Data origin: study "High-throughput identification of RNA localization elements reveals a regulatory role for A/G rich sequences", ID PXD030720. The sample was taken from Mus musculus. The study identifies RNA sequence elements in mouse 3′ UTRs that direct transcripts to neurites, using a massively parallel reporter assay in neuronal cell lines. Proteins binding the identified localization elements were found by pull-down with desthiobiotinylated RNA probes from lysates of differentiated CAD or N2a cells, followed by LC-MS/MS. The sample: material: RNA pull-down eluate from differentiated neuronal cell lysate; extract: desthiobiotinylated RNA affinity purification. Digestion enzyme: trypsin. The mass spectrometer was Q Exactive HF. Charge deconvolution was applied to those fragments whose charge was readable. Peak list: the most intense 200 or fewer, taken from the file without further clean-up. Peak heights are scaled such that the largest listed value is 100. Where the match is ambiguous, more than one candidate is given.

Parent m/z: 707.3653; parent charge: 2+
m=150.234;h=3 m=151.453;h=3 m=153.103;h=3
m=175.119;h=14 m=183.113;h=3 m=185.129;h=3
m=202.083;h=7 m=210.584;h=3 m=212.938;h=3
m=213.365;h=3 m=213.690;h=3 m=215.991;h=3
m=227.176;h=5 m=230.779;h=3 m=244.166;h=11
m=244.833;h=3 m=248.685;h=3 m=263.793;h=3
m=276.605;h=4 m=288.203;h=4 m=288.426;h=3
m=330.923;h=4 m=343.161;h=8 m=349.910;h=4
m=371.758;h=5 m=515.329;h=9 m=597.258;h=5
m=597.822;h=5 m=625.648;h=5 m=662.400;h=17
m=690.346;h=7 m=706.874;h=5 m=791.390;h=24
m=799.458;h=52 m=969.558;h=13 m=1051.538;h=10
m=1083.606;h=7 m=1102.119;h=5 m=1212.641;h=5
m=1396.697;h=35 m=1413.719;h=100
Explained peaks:
y1	175.119
b2	202.083
y4	515.329
b6-H2O	597.258
y10-H2O^2+	597.822
y5	662.400
y6	799.458
y8	969.558
y9	1083.606
y10	1212.641
precursor	1413.719
Candidate peptides:
  NSENGIHFLLNR | near certain
Modifications: none; Chemical formula: C61H96N20O19; Theoretical neutral mass: 1412.7161 Da; Mass error: -0.0 ppm; Explained intensity: 56%; Bonds covered: 7 of 11; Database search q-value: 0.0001; Protein match: G-rich sequence factor 1 (Grsf1, Q8C5Q4); Location: 176-187; Taxon: Mus musculus; Precursor neutral mass: 1412.716 Da